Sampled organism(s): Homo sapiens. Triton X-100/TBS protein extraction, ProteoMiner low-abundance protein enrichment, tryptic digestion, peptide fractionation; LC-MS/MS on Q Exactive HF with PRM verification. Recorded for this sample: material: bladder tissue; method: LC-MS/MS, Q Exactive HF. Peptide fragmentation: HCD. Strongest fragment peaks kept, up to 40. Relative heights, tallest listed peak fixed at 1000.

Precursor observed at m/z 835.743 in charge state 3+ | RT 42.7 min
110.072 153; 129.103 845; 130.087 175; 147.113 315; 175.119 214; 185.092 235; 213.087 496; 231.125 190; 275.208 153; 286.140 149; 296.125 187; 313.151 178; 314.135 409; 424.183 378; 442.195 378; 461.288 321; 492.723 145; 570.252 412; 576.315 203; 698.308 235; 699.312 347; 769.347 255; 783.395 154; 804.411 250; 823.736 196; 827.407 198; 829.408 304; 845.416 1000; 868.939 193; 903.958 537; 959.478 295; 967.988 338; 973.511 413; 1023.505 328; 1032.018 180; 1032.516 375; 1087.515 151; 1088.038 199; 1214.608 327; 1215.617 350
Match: (ac)-NGTQQQAQSMTTTIKPGDDWKK
Conf.: 0.90
Molecular formula: C105H169N31O38S; Theoretical neutral mass: 2504.1966 Da; Bond coverage: 10 of 21; Species: Homo sapiens
Marked peaks:
- 129.10: y1-H2O+
- 130.09: y1-NH3+
- 147.11: y1+
- 275.21: y2+
- 461.29: y3+
- 576.32: y4+
- 699.31: b6+
- 804.41: y14++
- 827.41: y7-H2O+
- 845.42: y7+
- 903.96: y16++
- 959.48: y17-NH3++
- 967.99: y17++
- 973.51: y8+
- 1023.51: y18-NH3++
- 1032.02: y18++
- 1032.52: y18++ M+1